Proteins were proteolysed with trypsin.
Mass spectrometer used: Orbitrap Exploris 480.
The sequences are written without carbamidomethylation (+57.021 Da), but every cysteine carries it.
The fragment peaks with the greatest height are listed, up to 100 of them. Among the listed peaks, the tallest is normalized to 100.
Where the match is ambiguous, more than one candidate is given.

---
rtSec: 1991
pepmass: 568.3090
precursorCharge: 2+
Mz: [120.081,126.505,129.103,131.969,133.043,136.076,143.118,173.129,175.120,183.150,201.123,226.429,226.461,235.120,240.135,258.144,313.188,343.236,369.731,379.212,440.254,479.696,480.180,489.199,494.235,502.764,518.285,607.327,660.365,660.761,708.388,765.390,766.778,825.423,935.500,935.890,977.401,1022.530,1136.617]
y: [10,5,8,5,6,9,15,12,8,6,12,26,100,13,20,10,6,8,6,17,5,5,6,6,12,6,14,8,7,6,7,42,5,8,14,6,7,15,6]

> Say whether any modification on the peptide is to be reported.
No, none to report.

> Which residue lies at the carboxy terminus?
The residue is arginine (R).

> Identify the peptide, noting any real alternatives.
LSGIGTLDGFR
Reliability: firm, 99%

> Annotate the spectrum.
mz,ion
120.081,immonium F
173.129,a_2
175.120,y_1
201.123,b_2
240.135,b_3-H2O
258.144,b_3
379.212,y_3
494.235,y_4
502.764,y_10-H2O²⁺
607.327,y_5
765.390,y_7
935.500,y_9
1022.530,y_10

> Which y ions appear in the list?
y1, y3, y4, y5, y7, y9 and y10.